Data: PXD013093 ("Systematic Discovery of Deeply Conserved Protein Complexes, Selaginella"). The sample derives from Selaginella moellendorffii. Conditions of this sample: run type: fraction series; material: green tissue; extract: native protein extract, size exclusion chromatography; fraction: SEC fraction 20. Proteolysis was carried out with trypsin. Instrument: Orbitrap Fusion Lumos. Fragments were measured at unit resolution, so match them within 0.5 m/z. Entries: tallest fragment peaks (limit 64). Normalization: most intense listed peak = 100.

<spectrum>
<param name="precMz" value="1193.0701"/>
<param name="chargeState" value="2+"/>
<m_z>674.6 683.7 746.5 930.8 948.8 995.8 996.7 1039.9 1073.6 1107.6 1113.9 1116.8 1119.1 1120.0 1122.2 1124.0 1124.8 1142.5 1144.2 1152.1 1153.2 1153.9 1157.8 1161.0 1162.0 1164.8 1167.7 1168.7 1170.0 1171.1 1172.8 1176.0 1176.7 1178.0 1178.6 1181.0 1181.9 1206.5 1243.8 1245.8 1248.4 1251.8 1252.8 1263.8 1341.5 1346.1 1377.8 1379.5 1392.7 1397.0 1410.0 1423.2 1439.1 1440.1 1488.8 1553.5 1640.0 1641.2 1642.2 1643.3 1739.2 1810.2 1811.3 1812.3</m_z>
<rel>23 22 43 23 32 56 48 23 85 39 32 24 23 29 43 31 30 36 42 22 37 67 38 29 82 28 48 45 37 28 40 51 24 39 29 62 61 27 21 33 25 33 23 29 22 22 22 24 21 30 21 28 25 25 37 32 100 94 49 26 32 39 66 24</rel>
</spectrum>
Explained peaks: 995.8: y10, 1124.0: y12 +GA, 1181.0: y13 +G, 1251.8: y14 +A, 1640.0: y18, 1739.2: y19 +V, 1810.2: y20 +A, 746.5: b7, 948.8: b9 +SD, 930.8: b9-H2O, 1116.8: b11-H2O, 1252.8: y14 13C, 1641.2: y18 13C
Assignment: IM(+15.99)DSIAVSDGEAGGAGGASTYQALK (90%)
Modifications: oxidation on M2
Formula: C99H161N27O39S
Error: +3.8 ppm
Share of listed intensity explained: 25%
Cleavages seen: 8 of 24
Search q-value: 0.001
From protein: Uncharacterized protein (SELMODRAFT_62266, D8RKL9)
Protein's organism: Selaginella moellendorffii
Observed mass: 2384.126 Da